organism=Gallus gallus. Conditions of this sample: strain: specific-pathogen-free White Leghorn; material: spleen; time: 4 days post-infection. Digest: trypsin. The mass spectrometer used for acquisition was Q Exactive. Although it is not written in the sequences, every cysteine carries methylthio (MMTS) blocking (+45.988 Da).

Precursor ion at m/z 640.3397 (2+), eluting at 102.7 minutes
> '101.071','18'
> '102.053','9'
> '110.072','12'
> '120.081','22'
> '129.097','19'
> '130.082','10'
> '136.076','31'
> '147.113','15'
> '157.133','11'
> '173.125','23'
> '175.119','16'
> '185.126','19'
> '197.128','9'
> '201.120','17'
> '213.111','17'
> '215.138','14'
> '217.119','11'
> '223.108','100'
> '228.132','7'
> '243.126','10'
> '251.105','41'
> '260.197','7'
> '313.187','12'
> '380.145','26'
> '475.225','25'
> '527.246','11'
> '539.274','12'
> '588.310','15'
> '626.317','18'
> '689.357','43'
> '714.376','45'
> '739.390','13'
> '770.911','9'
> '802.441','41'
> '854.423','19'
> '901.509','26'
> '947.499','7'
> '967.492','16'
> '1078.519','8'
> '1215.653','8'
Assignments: 147.11 (y1 +K); 260.20 (y2 +L); 967.49 (y8); 313.19 (b3 +IAQ); 1078.52 (y9-NH3); 539.27 (y9-H2O^2); 157.13 (a2); 101.07 (immonium Q); 136.08 (immonium Y)
Peptide matches: {"IAQLNYADMLK": "strong"}
Precursor mass error: +0.5 ppm | Matched intensity: 17% | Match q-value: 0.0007 | Source protein: Dynein heavy chain, cytosolic (DYNC1H1, F1NKL4) | Position in protein: 3403-3413 | Species: Gallus gallus | Measured neutral mass: 1278.665 Da | Cleavage: one end was not made by the enzyme | Residues the ladder does not order: I1-Q3, L4-M9